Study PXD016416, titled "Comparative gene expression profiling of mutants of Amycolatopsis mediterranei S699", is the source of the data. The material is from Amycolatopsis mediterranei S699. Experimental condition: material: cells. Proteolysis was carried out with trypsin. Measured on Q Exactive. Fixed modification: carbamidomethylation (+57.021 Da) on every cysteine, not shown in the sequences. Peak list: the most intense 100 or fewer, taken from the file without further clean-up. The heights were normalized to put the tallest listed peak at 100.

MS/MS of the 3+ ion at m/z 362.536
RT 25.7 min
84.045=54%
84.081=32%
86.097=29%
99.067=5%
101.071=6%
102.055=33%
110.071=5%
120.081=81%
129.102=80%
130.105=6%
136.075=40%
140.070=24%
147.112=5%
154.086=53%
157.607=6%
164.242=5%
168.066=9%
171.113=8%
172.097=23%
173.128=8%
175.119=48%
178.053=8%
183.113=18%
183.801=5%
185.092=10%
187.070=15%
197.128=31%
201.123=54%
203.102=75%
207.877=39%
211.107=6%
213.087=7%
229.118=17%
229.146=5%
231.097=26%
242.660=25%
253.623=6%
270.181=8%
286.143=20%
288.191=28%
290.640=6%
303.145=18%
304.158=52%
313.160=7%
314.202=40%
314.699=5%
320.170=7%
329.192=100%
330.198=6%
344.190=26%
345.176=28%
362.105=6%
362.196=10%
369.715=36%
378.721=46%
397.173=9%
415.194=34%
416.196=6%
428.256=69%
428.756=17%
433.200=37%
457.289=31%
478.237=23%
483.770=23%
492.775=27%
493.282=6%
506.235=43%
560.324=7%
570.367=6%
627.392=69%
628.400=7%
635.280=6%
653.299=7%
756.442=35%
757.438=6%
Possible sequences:
  TEVEGLKPGR [99%]
Theoretical neutral mass: 1084.5877 Da | Matched intensity: 45% | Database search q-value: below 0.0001 | Protein match: Methyltransferase domain-containing protein (RAM_06735, A0A9R0U6Q4) | Location: 40-49 | Protein's organism: Amycolatopsis mediterranei | Precursor neutral mass: 1084.586 Da | Order not fixed by the main ion series: P8-G9
Marked peaks:
ion	m/z
y3+	329.192
a2+	203.102
y6+	627.392
y8++	428.256
imm. E-H2O	84.045
y1+	175.119
y7++	378.721
y6++	314.202
y7-H2O++	369.715
y7+	756.442
imm. E	102.055
imm. K-NH3	84.081
y4+	457.289
imm. L/I	86.097
y9++	492.775
b2+	231.097
y9-H2O++	483.770
y8++ 13C	428.756
y6+ 13C	628.400
b2-H2O+	213.087
y5+	570.367
y3+ 13C	330.198
y4++	229.146